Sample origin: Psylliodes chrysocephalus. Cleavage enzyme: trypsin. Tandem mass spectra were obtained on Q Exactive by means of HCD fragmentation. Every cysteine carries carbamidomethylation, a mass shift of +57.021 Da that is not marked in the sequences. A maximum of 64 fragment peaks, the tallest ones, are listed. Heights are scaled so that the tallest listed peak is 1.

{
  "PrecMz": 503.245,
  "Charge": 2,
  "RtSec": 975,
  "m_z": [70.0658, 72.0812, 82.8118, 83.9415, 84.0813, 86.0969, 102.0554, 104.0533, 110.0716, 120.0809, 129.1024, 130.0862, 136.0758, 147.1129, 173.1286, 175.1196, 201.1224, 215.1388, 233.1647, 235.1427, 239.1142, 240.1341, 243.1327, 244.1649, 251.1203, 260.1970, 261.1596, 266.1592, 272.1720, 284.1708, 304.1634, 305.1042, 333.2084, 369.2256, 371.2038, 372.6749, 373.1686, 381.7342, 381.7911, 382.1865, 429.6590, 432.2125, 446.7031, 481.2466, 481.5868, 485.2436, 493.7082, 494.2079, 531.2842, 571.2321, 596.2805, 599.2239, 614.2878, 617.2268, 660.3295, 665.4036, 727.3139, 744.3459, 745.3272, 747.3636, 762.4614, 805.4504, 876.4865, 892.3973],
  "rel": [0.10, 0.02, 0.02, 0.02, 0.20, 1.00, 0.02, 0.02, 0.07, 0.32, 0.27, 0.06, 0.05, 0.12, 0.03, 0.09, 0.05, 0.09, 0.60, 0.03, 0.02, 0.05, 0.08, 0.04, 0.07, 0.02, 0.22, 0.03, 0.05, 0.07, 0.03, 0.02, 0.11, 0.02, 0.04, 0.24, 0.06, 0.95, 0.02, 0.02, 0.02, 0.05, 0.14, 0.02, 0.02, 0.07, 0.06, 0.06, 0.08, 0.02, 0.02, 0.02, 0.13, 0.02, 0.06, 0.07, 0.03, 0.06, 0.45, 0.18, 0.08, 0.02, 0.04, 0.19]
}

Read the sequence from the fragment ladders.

The precursor sits at m/z 503.245 with charge 2+, so the neutral mass is 1004.475 Da.

The y ions, taken from the C-terminus, build up from water plus a proton (19.018):
y1 147.1129: +128.0951 = K
y2 284.1708: +137.0579 = H
y3 371.2038: +87.0330 = S
y4 485.2436: +114.0398 = N
y5 614.2878: +129.0442 = E
y6 745.3272: +131.0394 = M
y7 892.3973: +147.0701 = F
End of the y ladder to MH+: 113.09 = L/I

The matched peptide is IFMENSHK, calculated mass 1004.475 Da. The ladders do not distinguish L from I.

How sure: almost certain, 99%
Identified fragments: 84.0813 immonium K-NH3 | 86.0969 immonium L/I | 102.0554 immonium E | 104.0533 immonium M | 110.0716 immonium H | 120.0809 immonium F | 129.1024 y1-H2O | 130.0862 y1-NH3 | 147.1129 y1 | 233.1647 a2 | 261.1596 b2 | 266.1592 y2-H2O | 284.1708 y2 | 371.2038 y3 | 373.1686 y6++ | 446.7031 y7++ | 485.2436 y4 | 596.2805 y5-H2O | 614.2878 y5 | 727.3139 y6-H2O | 745.3272 y6 | 892.3973 y7